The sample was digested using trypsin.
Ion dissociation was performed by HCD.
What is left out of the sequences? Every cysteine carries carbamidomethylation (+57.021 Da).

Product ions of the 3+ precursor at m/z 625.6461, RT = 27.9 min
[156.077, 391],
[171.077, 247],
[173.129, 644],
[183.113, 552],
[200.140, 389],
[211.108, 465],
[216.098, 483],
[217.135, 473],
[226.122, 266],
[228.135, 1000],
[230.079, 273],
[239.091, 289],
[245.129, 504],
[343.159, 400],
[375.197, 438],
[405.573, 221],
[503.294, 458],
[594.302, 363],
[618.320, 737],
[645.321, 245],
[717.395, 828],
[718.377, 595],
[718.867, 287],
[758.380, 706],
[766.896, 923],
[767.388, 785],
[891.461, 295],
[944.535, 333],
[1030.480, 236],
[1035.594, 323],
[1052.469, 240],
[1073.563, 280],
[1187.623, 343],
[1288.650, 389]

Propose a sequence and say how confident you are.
{"INDPFTNENIVDKGNGK": "99%"}

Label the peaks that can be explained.
375.20 [y4], 503.29 [y5 +K], 618.32 [y6 +D], 717.40 [y7 +V], 1073.56 [y10 +ENI], 1187.62 [y11 +N], 594.30 [y11^2], 1288.65 [y12 +T], 718.38 [y13^2 +F], 766.90 [y14^2 +P], 228.14 [b2 +IN], 343.16 [b3 +D], 758.38 [y14-NH3^2], 211.11 [b2-NH3], 200.14 [a2], 216.10 [internal-TN], 217.14 [internal-PF-CO], 230.08 [internal-ND], 245.13 [internal-PF]

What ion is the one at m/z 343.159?
Ion: b3. m/z: 343.159. Corresponds to the first 3 residues (IND), charge 1+.

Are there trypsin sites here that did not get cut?
Missed cleavages: 1; C-terminal to K13.